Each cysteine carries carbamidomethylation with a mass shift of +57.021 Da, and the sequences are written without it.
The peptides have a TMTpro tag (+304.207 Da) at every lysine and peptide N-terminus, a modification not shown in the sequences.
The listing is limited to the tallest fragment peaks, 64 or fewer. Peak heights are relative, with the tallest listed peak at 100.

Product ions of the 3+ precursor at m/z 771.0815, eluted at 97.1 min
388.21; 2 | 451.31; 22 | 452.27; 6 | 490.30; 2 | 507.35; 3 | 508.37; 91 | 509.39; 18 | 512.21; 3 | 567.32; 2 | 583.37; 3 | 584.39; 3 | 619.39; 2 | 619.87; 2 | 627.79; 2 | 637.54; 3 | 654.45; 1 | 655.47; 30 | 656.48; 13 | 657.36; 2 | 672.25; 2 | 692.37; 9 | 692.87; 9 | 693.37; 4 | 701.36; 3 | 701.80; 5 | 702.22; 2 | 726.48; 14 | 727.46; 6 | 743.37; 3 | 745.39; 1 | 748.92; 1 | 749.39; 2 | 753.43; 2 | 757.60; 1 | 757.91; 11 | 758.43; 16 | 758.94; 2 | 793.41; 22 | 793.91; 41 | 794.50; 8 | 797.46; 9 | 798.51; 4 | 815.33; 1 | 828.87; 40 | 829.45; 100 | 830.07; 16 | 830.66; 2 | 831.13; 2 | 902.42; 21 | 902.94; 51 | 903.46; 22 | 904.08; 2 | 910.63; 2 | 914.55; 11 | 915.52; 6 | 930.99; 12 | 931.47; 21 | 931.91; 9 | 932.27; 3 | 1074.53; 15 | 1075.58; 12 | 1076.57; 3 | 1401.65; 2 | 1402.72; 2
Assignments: 451.31 is y1; 452.27 is y1 M+1; 490.30 is y2-H2O; 508.37 is y2; 509.39 is y2 M+1; 567.32 is b2; 655.47 is y3; 656.48 is y3 M+1; 692.37 is b9-H2O^2; 701.36 is b9^2; 726.48 is y4; 727.46 is y4 M+1; 757.91 is b10^2; 793.41 is b11^2; 797.46 is y5 or b4-H2O; 828.87 is b12^2; 902.94 is b13^2; 910.63 is y6; 914.55 is b5; 915.52 is b5 M+1; 930.99 is b14^2; 1074.53 is b6; 1075.58 is b6 M+1; 1401.65 is b9
Sequence: DFTFVCPTEIAAFGK
Certainty: high
PTMs: only the fixed ones | Chemical formula: C95[13C]14H165N19[15N]4O29S | Calculated mass: 2310.2215 Da | Explained intensity: 55% | Backbone bonds with an ion: 9 of 14 | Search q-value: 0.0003 | Order taken from the database: D1-F2, T3-V5, P7-E9

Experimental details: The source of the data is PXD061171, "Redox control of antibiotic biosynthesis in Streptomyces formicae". Species: Streptomyces formicae. The sample: material: whole-cell biomass; medium: SFM agar; time: 5 days growth. Protease: trypsin. Instrument: Orbitrap Eclipse; fragmentation: CID. Expect fragment mass errors of up to 0.5 m/z.